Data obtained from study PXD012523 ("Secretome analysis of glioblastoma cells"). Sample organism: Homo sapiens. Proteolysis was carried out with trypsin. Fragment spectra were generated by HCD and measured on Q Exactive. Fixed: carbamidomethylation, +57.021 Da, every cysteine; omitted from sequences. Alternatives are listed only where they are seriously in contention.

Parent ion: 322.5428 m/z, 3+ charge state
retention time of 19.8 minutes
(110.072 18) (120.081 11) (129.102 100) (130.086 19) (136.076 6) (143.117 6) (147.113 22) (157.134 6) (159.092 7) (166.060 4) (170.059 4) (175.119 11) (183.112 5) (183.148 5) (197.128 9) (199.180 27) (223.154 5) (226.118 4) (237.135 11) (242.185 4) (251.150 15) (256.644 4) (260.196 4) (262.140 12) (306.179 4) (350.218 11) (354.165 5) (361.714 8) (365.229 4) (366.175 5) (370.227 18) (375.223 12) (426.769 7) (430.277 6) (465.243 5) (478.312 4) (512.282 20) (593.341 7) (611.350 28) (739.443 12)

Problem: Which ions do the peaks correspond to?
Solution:
* 147.113 = y1 +K
* 262.140 = y2 +D
* 375.223 = y3 +L
* 512.282 = y4 +H
* 256.644 = y4^2+
* 611.350 = y5 +V
* 306.179 = y5^2+
* 739.443 = y6 +K
* 370.227 = y6^2+
* 426.769 = y7^2+ +I
* 129.102 = y1-H2O
* 130.086 = y1-NH3
* 593.341 = y5-H2O
* 361.714 = y6-NH3^2+
* 199.180 = a2
* 223.154 = internal-HL-CO
* 237.135 = internal-VH
* 242.185 = internal-IK
* 251.150 = internal-HL
* 350.218 = internal-VHL
* 365.229 = internal-KVH
* 366.175 = internal-HLD
* 465.243 = internal-VHLD
* 478.312 = internal-IKVH
* 110.072 = imm(H)

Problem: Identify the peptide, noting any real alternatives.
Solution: LIKVHLDK [99%]